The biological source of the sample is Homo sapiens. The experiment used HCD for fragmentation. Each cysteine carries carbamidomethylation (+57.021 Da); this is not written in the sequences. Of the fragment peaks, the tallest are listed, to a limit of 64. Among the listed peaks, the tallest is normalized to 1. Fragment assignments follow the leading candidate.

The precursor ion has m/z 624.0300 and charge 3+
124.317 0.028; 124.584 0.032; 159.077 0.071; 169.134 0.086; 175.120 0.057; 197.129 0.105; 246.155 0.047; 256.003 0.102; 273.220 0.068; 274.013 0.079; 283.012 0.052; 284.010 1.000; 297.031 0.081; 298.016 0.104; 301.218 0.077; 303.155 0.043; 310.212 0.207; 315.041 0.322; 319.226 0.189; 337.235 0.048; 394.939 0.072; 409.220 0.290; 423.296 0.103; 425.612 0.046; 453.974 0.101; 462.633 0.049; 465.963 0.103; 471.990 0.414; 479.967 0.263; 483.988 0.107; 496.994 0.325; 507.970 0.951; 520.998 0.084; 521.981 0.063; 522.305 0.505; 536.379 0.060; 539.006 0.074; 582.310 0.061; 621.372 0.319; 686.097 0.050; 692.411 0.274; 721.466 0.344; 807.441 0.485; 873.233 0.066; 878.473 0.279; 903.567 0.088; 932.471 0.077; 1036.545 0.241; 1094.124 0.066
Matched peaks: y1 +R = 175.120, y2 +A = 246.155, y3 +Y = 409.220, y4 +L = 522.305, y5 +V = 621.372, y6 +A = 692.411, y7 +D = 807.441, y8 +A = 878.473, y10 +SA = 1036.545, b2 +PV = 197.129, b3 +L = 310.212, b4 +I = 423.296, b5 +I = 536.379, b8 +GAG = 721.466, y9-NH3 = 932.471, b10-H2O = 903.567, a2 = 169.134, int. SA = 159.077
Candidate: PVLIIGAGLSAADAVLYAR (99%)
Calculated monoisotopic mass: 1869.0724 Da | Precursor error: -2.3 ppm | Bond coverage: 14 of 18 | Source protein: Oxidative stress-induced growth inhibitor 1 (OSGIN1, Q9UJX0) | Taxon: Homo sapiens | Order taken from the database: P1-V2, G6-G8, S10-A11